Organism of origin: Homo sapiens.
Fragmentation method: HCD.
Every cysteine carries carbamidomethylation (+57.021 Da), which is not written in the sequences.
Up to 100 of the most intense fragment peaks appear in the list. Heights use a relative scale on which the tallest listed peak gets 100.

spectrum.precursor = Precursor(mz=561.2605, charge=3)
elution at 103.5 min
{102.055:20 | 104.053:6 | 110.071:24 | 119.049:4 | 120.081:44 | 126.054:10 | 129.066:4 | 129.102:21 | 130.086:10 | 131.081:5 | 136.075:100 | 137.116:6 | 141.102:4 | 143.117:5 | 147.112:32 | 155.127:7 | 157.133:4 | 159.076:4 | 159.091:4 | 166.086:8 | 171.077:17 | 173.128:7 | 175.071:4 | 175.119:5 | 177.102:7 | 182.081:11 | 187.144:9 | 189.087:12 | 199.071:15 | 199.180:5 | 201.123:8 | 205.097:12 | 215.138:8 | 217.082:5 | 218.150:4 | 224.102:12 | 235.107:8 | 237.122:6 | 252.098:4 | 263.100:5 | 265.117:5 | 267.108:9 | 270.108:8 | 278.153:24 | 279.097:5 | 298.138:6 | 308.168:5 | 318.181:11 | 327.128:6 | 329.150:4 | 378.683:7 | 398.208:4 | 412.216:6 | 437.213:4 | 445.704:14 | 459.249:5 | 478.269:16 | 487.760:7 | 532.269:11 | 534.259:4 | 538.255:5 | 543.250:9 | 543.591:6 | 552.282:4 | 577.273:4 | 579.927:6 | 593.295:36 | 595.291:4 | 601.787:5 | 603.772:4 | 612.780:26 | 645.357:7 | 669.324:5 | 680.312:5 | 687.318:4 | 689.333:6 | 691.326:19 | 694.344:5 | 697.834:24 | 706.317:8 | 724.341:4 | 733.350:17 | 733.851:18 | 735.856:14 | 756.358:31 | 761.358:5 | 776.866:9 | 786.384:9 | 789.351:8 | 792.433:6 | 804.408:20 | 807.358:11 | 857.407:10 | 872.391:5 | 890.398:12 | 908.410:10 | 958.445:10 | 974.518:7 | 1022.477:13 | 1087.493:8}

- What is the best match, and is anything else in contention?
  ESAGIHETTYN[Deamidated]SIMK (confidence 99%)

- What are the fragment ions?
  102.055 = a1, 104.053 = Imm-M, 110.071 = Imm-H, 129.066 = internal AG, 129.102 = y1-H2O, 130.086 = y1-NH3, 131.081 = internal SA-CO, 136.075 = Imm-Y, 147.112 = y1, 159.076 = internal SA, 173.128 = internal SI-CO, 189.087 = a2, 199.071 = b2-H2O, 201.123 = internal SI, 217.082 = b2, 237.122 = internal TY-CO, 265.117 = internal TY, 267.108 = internal HE, 270.108 = b3-H2O, 278.153 = y2, 279.097 = internal YN[Deamidated], 308.168 = internal GIH, 327.128 = b4-H2O, 378.683 = y6^2, 437.213 = internal GIHE, 478.269 = y4, 577.273 = b6-H2O, 593.295 = y5, 603.772 = y10-H2O^2, 612.780 = y10^2, 669.324 = y11^2, 697.834 = y12^2, 706.317 = b7-H2O, 724.341 = y13-H2O^2, 733.350 = y13^2, 733.851 = y13^2 M+1, 756.358 = y6, 776.866 = y14^2, 807.358 = b8-H2O, 857.407 = y7, 908.410 = b9-H2O, 958.445 = y8, 1087.493 = y9

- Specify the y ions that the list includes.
  y1, y2, y4, y5, y6, y7, y8, y9, y10, y11, y12, y13 and y14.

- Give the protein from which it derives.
  Actin, alpha skeletal muscle (ACTA1, P68133), residues 272 to 286; number of other genes with the same peptide: 3.

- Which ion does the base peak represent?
  m/z 136.075, ion Imm-Y, the immonium ion of tyrosine.

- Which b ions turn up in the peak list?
  b2.